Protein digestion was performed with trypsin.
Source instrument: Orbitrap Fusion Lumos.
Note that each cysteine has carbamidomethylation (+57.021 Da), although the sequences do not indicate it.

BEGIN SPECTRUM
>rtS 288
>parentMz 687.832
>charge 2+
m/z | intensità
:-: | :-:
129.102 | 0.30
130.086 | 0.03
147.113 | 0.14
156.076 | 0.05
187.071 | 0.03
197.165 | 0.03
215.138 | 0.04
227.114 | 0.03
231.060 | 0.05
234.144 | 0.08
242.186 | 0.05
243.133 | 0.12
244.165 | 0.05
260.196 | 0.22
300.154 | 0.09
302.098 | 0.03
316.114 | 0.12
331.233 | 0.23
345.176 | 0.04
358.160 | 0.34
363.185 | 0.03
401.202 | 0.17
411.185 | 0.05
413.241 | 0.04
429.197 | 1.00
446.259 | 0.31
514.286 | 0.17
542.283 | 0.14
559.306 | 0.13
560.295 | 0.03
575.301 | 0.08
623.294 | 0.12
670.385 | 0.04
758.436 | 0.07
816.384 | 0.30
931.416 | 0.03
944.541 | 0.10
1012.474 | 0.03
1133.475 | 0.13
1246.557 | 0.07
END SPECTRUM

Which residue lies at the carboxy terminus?
The residue is lysine (K).

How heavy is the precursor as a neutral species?
The calculation (m/z − 1.00728) × 2 returns 1373.649 Da.

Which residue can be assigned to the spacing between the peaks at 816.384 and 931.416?
Peak-to-peak difference 115.032; matches aspartate (D), residue mass 115.027.

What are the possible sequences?
1. KLSDDPCPVESK [near certain, 99%]

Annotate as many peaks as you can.
- y1, 147.113
- y2, 234.144
- y3, 363.185
- y5, 559.306
- y7, 816.384
- y8, 931.416
- y10, 1133.475
- y11, 1246.557
- b2, 242.186
- b9, 1012.474
- y1-H2O, 129.102
- y1-NH3, 130.086
- y3-H2O, 345.176
- y5-NH3, 542.283